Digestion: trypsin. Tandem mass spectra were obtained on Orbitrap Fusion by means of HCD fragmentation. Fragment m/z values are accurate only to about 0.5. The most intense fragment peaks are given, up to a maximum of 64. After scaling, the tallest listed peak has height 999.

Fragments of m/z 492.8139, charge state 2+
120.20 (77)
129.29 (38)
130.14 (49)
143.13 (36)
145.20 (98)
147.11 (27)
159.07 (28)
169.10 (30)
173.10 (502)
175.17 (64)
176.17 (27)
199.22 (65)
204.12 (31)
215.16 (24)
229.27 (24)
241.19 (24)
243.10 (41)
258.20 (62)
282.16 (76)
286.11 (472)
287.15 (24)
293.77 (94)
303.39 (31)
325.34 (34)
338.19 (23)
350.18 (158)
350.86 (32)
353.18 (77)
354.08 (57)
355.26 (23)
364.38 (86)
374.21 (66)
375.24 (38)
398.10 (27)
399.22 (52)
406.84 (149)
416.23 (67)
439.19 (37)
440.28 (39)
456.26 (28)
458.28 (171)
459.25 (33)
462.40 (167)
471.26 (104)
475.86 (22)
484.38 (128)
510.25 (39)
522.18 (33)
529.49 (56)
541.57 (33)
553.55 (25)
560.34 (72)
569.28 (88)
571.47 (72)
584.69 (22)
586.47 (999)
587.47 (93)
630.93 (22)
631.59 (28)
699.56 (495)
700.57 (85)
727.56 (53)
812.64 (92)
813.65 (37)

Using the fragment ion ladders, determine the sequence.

The uncharged mass of the precursor at m/z 492.8139 (2+) is 983.613 Da.

The y ladder begins at 19.018 (water plus a proton) and is read from the C-terminus:
y1 147.11: +128.09 = K/Q
y2 303.39: +156.28 = R
y4 529.49: +226.10 = a mass that would fit E + P, or L/I + L/I
y5 586.47: +56.98 = G
y6 699.56: +113.09 = L/I
y7 812.64: +113.08 = L/I
The gap from the last y ion to the whole peptide (MH+) is 171.98, which corresponds to a mass that would fit A + T, or D + G

Here is the b series, read from the N-terminus and starting from a proton (1.007):
b? 173.10: +172.09 = a mass that would fit A + T, or D + G
b? 286.11: +113.01 = L/I
b? 399.22: +113.11 = L/I
b? 456.26: +57.04 = G
b? 569.28: +113.02 = L/I
From the last b ion to the whole peptide (MH+ - H2O): 397.33 = a stretch of undetermined residues

Given the precursor mass, the b ion at 569.28 and the y ion at 303.39 break bonds that are 112.96 apart: L/I

These steps get as far as <172.09>LLGLLR(K/Q), leaving the gaps open. L = Leu or Ile.

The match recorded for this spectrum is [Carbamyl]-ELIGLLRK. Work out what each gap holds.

172.09 = [Carbamyl]-E (calculated 172.048)
The peptide's calculated mass is 983.613 Da.

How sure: 90%
Fragment matches: 586.47 y5; 173.10 b1; 699.56 y6; 286.11 b2; 350.18 y6^2+; 406.84 y7^2+; 145.20 a1; 293.77 y5^2+; 587.47 y5 13C; 812.64 y7; 569.28 b5; 700.57 y6 13C; 258.20 a2; 529.49 y4; 399.22 b3; 130.14 y1-NH3; 813.65 y7 13C; 303.39 y2; 456.26 b4; 147.11 y1